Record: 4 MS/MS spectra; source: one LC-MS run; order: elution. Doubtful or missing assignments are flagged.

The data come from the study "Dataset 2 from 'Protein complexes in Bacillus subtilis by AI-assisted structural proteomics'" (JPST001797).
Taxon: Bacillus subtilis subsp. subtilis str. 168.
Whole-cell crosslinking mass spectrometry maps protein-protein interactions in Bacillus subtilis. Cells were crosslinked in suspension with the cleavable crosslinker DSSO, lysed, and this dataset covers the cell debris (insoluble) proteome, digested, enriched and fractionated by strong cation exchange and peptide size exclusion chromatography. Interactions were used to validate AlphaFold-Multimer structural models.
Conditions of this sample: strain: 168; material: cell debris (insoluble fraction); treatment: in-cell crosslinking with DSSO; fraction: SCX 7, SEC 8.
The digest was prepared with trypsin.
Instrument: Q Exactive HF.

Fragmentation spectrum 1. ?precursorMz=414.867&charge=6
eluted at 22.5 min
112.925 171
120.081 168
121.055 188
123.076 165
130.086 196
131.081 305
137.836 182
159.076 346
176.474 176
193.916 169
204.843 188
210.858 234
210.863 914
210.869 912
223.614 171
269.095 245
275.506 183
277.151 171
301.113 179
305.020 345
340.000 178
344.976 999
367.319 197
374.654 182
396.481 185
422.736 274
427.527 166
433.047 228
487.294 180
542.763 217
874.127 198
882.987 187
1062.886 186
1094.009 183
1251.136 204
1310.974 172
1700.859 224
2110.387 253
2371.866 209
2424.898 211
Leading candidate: no reliable match

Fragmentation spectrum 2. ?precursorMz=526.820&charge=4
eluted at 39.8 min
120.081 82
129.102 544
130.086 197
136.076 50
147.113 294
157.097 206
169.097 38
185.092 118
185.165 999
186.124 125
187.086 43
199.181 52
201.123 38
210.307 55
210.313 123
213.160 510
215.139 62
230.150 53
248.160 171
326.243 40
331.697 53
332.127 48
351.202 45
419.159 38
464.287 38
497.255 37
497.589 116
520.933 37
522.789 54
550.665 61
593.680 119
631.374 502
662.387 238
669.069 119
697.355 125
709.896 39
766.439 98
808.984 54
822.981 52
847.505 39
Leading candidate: VLLEGNRPATGRPVLLGITK [0.90]
Mods: none; Elemental formula: C94H166N28O26; Cleavages seen: 6 of 19; Source protein: DNA-directed RNA polymerase subunit beta' (rpoC, P37871); Species: Bacillus subtilis
Fragment ions: 185.165 [a2+]; 129.102 [y1-H2O+]; 213.160 [b2+]; 631.374 [y18+++]; 147.113 [y1+]; 130.086 [y1-NH3+]; 248.160 [y2+]; 593.680 [y17+++]; 669.069 [y19+++]; 215.139 [int. IT]; 550.665 [y16+++]; 230.150 [y2-H2O+]; 326.243 [b3+]; 201.123 [y4-NH3++]; 169.097 [int. PA]

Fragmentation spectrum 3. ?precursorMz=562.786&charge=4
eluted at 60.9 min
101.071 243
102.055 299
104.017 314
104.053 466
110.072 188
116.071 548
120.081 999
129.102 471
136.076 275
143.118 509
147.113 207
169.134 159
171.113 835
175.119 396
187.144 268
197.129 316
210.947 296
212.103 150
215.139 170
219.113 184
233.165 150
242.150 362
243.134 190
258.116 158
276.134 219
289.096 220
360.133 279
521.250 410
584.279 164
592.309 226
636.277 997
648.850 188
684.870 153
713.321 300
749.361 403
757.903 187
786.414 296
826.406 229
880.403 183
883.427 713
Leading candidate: C[+71.0371]NALGKPVITATQMLDSMQR [0.90]
Source protein: Pyruvate kinase (pyk, P80885); Species: Bacillus subtilis
Fragment ions: 636.277 [y5+]; 104.053 [immonium M]; 521.250 [y4+]; 749.361 [y6+]; 175.119 [y1+]; 242.150 [int. ALG]; 360.133 [b3+]; 101.071 [immonium Q]; 289.096 [b2+]; 880.403 [y7+]; 684.870 [b13++]

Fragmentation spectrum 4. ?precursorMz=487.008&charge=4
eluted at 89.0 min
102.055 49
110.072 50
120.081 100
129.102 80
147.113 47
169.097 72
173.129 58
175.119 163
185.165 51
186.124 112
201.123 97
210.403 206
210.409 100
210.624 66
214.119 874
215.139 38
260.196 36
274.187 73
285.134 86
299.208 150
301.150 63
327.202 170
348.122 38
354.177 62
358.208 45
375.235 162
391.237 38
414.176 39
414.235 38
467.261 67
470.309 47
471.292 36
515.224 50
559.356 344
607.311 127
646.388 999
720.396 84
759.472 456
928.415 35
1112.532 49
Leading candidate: FHETLNEGLAILSEMIK [0.90]
Mods: none; Elemental formula: C87H141N21O27S; Cleavages seen: 10 of 16; Source protein: Alanine--tRNA ligase (alaS, O34526); Species: Bacillus subtilis
Fragment ions: 607.311 [y5+]; 120.081 [immonium F]; 285.134 [b2+]; 720.396 [y6+]; 129.102 [y1-H2O+]; 515.224 [b4+]; 110.072 [immonium H]; 1112.532 [b10+]; 102.055 [immonium E]; 147.113 [y1+]; 414.176 [b3+]; 391.237 [y3+]; 260.196 [y2+]; 928.415 [b8+]